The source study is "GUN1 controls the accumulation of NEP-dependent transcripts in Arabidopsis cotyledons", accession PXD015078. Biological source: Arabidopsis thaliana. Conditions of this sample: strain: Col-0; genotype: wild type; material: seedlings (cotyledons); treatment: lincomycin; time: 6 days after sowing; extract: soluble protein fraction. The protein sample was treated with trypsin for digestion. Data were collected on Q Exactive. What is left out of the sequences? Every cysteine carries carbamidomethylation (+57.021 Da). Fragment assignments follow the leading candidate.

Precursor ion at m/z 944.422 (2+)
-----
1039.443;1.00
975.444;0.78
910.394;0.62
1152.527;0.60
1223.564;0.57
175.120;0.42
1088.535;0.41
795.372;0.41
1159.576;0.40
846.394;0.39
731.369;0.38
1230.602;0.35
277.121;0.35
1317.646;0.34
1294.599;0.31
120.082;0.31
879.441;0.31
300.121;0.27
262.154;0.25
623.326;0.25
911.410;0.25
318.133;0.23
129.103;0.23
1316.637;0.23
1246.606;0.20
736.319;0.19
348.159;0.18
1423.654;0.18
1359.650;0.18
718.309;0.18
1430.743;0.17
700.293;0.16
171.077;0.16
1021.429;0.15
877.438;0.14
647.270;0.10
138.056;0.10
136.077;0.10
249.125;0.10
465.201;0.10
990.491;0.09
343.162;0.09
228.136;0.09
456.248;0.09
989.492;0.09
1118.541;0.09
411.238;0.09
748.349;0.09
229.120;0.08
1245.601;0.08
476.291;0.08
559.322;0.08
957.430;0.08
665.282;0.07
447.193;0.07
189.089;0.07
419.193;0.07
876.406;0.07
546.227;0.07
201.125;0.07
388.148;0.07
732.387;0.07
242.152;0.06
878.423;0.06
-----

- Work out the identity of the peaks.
  175.120	y1 +R
476.291	y4 +TSL
623.326	y5 +M[Oxidation]
795.372	y7 +GD
910.394	y8 +N[Deamidated]
1039.443	y9 +E
1152.527	y10 +I
1223.564	y11 +A
1294.599	y12 +A
1423.654	y13 +E
189.089	b2 +TS
318.133	b3 +E
465.201	b4 +F
665.282	b6 +EA
736.319	b7 +A
559.322	y5-CH4SO
731.369	y7-CH4SO
975.444	y9-CH4SO
1021.429	y9-H2O
1088.535	y10-CH4SO
1230.602	y12-CH4SO
1359.650	y13-CH4SO
171.077	b2-H2O
300.121	b3-H2O
447.193	b4-H2O
647.270	b6-H2O
718.309	b7-H2O
201.125	internal SL
249.125	internal EF-CO
277.121	internal EF
348.159	internal FEA
419.193	internal FEAA
120.082	imm. F

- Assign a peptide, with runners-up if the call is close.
  1) TSEFEAAIEN[Deamidated]GDM[Oxidation]TSLR	firm, 99%

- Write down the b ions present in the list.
  b2, b3, b4, b6 and b7.

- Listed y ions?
  y1, y4, y5, y7, y8, y9, y10, y11, y12 and y13.

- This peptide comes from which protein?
  Protein transport protein SEC31 homolog B (SEC31B, Q8L611), residues 408 to 424 (not unique: other genes encoding it, 3).

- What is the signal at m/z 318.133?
  Ion: b3. m/z: 318.133. Corresponds to the first 3 residues (TSE), charge 1+.